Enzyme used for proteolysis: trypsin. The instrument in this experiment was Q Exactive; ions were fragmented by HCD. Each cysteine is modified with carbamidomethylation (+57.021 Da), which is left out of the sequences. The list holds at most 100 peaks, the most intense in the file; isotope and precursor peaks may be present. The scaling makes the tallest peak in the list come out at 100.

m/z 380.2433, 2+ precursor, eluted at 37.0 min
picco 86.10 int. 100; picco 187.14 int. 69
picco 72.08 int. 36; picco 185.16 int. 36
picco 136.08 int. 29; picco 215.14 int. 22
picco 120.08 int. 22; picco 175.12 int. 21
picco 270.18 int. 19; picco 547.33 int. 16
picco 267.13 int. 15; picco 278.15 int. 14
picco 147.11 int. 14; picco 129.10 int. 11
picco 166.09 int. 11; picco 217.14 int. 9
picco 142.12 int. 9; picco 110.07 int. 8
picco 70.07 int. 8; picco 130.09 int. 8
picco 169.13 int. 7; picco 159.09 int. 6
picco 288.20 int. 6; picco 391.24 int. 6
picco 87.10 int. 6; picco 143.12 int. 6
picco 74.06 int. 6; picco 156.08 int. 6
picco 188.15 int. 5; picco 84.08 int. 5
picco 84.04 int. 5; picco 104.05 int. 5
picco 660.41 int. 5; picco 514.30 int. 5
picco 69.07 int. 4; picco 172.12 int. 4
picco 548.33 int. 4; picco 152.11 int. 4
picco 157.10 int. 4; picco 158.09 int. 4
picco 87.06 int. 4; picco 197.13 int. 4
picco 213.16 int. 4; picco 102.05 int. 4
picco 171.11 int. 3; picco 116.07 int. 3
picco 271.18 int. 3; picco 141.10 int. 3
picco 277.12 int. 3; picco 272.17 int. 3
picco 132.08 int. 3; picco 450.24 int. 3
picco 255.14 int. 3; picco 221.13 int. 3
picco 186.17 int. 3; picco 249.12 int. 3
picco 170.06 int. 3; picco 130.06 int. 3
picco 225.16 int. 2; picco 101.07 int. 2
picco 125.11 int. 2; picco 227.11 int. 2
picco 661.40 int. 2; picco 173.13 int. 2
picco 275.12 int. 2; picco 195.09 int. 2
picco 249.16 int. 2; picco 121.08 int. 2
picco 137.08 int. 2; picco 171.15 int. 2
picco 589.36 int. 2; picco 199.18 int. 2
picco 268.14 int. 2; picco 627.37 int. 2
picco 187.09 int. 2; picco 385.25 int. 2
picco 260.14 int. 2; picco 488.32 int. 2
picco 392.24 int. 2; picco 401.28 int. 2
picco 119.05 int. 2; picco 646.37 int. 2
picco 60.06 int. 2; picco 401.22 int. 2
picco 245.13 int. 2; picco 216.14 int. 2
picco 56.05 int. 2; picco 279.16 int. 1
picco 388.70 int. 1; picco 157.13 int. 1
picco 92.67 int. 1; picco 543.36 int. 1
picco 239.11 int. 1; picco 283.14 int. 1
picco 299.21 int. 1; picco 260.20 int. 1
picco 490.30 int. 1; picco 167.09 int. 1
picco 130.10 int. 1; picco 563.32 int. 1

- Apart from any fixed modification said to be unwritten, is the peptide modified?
  None to report.

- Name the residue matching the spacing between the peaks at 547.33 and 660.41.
  The spacing comes out at 113.08. That corresponds to leucine or isoleucine (L/I), residue mass 113.08.

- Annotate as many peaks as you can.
  147.11 (y1+), 278.15 (y2+), 391.24 (y3+), 490.30 (y4+), 547.33 (y5+), 660.41 (y6+), 213.16 (b2+), 270.18 (b3+), 129.10 (y1-H2O+), 130.09 (y1-NH3+), 260.14 (y2-H2O+), 185.16 (a2+), 401.22 (internal GVLM), 72.08 (V immonium), 84.08 (K-NH3 immonium), 86.10 (L/I immonium), 104.05 (M immonium), 87.10 (L/I immonium isotope), 186.17 (a2+ isotope), 271.18 (b3+ isotope), 279.16 (y2+ isotope), 392.24 (y3+ isotope), 548.33 (y5+ isotope), 661.40 (y6+ isotope)

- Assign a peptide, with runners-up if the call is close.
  {"VIGVLMK": 0.99}

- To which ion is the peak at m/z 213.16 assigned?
  The identity of the m/z 213.16 peak is b2+: the first 2 residues (VI), charge 1+.

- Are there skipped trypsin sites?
  None present.

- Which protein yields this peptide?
  Carbonic anhydrase 1 (CA1, P00915), residues 144 to 150.